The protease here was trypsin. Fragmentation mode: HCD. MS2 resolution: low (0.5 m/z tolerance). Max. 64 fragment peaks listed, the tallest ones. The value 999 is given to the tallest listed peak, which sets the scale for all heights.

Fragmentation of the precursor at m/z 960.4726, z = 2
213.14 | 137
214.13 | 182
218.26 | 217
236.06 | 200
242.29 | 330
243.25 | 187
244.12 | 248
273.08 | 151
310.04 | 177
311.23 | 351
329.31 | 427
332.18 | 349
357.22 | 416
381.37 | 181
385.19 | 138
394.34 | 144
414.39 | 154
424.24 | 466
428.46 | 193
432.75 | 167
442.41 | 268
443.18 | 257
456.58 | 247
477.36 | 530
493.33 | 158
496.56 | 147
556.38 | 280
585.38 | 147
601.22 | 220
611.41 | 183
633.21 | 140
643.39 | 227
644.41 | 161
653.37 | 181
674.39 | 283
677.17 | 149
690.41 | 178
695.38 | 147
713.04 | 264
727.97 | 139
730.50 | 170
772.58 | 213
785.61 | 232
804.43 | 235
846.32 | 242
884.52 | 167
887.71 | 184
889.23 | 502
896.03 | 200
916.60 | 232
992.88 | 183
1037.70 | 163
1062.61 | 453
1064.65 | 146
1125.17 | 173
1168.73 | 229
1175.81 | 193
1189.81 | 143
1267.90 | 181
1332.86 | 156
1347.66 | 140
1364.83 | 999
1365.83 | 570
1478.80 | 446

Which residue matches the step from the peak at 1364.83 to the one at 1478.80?
The spacing of 113.97 matches asparagine (N), whose residue mass is 114.04.

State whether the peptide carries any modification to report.
The answer is yes: carbamidomethylation on C7.

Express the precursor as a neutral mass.
The calculation (m/z − 1.00728) × 2 returns 1918.931 Da.

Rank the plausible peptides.
IQSINPC[+57.0215]DTSEVVGTTAK
Probability: 99%

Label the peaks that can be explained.
218.26: y2 | 242.29: b2 | 311.23: b3-18 | 329.31: b3 | 414.39: a4 | 442.41: b4 | 477.36: y5 | 556.38: b5 | 653.37: b6 | 804.43: y8 | 1364.83: y13 | 1365.83: y13 13C | 1478.80: y14

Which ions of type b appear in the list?
b2, b3, b4, b5 and b6.

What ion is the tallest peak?
m/z 1364.83 is y13: the last 13 residues (PCDTSEVVGTTAK), charge 1+.